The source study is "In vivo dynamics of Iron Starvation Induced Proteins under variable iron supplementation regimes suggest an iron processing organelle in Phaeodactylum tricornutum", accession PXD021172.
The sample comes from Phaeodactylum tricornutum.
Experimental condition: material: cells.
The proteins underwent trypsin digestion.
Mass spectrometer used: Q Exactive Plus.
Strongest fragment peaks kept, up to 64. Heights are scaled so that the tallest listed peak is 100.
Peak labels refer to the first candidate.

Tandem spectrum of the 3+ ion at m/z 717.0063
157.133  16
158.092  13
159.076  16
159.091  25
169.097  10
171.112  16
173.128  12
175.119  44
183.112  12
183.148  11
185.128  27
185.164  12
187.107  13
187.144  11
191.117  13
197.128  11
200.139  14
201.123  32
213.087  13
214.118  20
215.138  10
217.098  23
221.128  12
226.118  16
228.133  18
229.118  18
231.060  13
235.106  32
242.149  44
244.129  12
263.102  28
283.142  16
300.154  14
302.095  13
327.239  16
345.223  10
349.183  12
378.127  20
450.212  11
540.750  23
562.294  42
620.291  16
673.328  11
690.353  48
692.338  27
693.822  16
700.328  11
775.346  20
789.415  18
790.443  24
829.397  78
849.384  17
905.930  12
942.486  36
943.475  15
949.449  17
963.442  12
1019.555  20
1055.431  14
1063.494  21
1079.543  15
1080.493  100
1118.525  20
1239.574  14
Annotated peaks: 158.09 = y1-NH3 | 175.12 = y1 | 214.12 = b3 | 349.18 = y3 | 562.29 = y6 | 673.33 = y7-NH3 | 690.35 = y7 | 789.42 = y8 | 949.45 = y9 | 1063.49 = y10
Proposed peptide: AAALDAMDDLVNC(cam)VQGGVSSR, strong
Modifications: carbamidomethylation on C13
Molecular formula: C86H145N27O33S2
Backbone bonds with an ion: 8 of 20
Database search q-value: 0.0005
Measured neutral mass: 2147.997 Da